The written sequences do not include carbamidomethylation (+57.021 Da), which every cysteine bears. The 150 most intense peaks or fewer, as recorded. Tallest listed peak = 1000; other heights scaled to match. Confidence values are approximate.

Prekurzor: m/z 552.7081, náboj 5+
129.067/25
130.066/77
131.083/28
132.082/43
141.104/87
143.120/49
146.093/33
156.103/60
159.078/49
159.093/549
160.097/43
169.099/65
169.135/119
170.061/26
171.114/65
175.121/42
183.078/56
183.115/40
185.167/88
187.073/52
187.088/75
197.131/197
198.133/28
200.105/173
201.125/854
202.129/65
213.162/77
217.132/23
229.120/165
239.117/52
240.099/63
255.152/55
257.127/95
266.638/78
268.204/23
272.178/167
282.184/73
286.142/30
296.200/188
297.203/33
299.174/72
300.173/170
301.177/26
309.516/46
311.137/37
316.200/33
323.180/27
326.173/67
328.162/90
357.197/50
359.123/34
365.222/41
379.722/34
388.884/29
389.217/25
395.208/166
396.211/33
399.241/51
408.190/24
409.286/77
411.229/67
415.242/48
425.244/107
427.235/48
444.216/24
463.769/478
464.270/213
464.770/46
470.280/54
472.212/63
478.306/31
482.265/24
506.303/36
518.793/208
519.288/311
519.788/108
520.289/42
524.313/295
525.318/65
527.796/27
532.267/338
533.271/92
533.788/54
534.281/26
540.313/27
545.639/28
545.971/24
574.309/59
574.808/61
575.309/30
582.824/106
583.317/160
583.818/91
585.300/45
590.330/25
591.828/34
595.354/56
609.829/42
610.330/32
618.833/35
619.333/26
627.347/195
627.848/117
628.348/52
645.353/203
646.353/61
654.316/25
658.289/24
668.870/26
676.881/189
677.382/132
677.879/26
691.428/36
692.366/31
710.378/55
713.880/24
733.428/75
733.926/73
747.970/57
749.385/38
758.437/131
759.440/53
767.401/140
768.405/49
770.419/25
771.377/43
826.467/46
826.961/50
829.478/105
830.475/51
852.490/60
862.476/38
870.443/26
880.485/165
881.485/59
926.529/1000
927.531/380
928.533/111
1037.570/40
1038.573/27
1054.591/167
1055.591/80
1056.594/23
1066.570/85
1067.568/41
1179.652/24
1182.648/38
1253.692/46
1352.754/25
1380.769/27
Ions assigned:
175.121 → y1 +R
395.208 → y3 +GY
532.267 → y4 +H
266.638 → y4++
645.353 → y5 +I
323.180 → y5++
758.437 → y6 +L
379.722 → y6++
829.478 → y7 +A
415.242 → y7++
926.529 → y8 +P
463.769 → y8++
309.516 → y8+++
1054.591 → y9 +Q
527.796 → y9++
1182.648 → y10 +Q
591.828 → y10++
1253.692 → y11 +A
627.347 → y11++
1352.754 → y12 +V
676.881 → y12++
733.428 → y13++ +L
826.467 → y14++ +W
229.120 → b2 +DI
326.173 → b3 +P
425.244 → b4 +V
524.313 → b5 +V
1037.570 → y9-NH3
519.288 → y9-NH3++
583.317 → y10-NH3++
618.833 → y11-NH3++
506.303 → b5-H2O
201.125 → a2
141.104 → PA-CO internal
143.120 → GL-CO internal
159.078 → DA-CO internal
169.099 → PA internal
169.135 → PV-CO internal
171.114 → GL internal
185.167 → VI-CO internal
187.073 → DA internal
197.131 → PV internal
200.105 → AQ internal
213.162 → VI internal
257.127 → QQ internal
272.178 → LW-CO internal
282.184 → PAL internal
286.142 → DGL internal
296.200 → PVV internal
299.174 → VAQ internal
300.173 → LW internal
328.162 → AQQ internal
357.197 → GLW internal
359.123 → DADG internal
399.241 → WLV internal
409.286 → IPVV internal
427.235 → VAQQ internal
470.280 → GLWL internal
595.354 → PVVIDA internal
159.093 → immonium W
160.097 → immonium W M+1
198.133 → PV internal M+1
202.129 → a2 M+1
297.203 → PVV internal M+1
301.177 → LW internal M+1
396.211 → y3 M+1
464.270 → y8++ M+1
464.770 → y8++ M+2
519.788 → y9-NH3++ M+1
520.289 → y9-NH3++ M+2
525.318 → b5 M+1
533.271 → y4 M+1
583.818 → y10-NH3++ M+1
619.333 → y11-NH3++ M+1
627.848 → y11++ M+1
628.348 → y11++ M+2
646.353 → y5 M+1
677.382 → y12++ M+1
677.879 → y12++ M+2
733.926 → y13++ M+1
759.440 → y6 M+1
830.475 → y7 M+1
927.531 → y8 M+1
928.533 → y8 M+2
1038.573 → y9-NH3 M+1
1055.591 → y9 M+1
1056.594 → y9 M+2
Plausible peptides:
1. DIPVVIDADGLWLVAQQPALIHGYR - 0.99
PTMs: none
Explained intensity: 78%
Protein: ATP-dependent (S)-NAD(P)H-hydrate dehydratase (NAXD, Q8IW45)
Organism: Homo sapiens
Measured neutral mass: 2758.504 Da
Stretches of unproven order: D1-I2, I6-L11, G23-Y24

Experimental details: The material is from Homo sapiens. The sample was digested using trypsin. Fragmentation by HCD.